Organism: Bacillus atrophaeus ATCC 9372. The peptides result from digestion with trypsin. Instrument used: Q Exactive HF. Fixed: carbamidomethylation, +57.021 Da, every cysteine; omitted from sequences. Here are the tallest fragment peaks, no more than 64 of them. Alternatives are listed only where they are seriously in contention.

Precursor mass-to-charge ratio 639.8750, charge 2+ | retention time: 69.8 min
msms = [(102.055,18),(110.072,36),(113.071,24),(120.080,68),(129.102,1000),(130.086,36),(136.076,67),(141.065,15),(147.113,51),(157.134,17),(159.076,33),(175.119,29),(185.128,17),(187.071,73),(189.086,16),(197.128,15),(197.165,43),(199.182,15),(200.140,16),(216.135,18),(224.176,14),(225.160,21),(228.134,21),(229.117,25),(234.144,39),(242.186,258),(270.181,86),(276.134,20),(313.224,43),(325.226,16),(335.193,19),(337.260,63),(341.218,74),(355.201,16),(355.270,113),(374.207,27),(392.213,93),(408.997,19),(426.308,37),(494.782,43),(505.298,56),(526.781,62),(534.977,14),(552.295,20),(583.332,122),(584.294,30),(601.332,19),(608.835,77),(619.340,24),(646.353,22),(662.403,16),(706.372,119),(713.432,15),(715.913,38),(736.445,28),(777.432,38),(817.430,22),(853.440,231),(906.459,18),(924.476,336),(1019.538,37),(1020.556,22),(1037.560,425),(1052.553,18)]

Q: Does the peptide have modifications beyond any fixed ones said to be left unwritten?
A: Nope.

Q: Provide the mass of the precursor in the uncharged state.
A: Computed: 1277.735 Da. Method: (m/z − 1.00728) × 2.

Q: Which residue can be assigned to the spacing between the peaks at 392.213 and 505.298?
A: They sit 113.085 apart, and that matches leucine or isoleucine (L/I) (residue mass 113.084).

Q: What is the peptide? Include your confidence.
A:
1. LKLAFSNIGTSK | 99%

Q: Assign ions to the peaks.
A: 120.080 (imm F), 129.102 (y1-H2O), 130.086 (y1-NH3), 141.065 (int GT-H2O), 147.113 (y1), 157.134 (int LA-CO), 159.076 (int GT), 185.128 (int LA), 189.086 (int TS), 200.140 (int NI-CO), 216.135 (y2-H2O), 224.176 (b2-H2O), 225.160 (b2-NH3), 228.134 (int NI), 234.144 (y2), 242.186 (b2), 313.224 (int KLA), 335.193 (y3), 337.260 (b3-H2O), 355.270 (b3), 374.207 (y4-H2O), 392.213 (y4), 426.308 (b4), 505.298 (y5), 583.332 (y11^2+), 601.332 (y6-H2O), 619.340 (y6), 706.372 (y7), 853.440 (y8), 906.459 (y9-H2O), 924.476 (y9), 1037.560 (y10)

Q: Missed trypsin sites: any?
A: Number missed: 1, directly after K2.

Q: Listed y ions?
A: y1, y2, y3, y4, y5, y6, y7, y8, y9, y10 and y11.

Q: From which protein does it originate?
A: Acyl-CoA dehydrogenase (BATR1942_02810, A0ABM5LUK9), residues 264 to 275.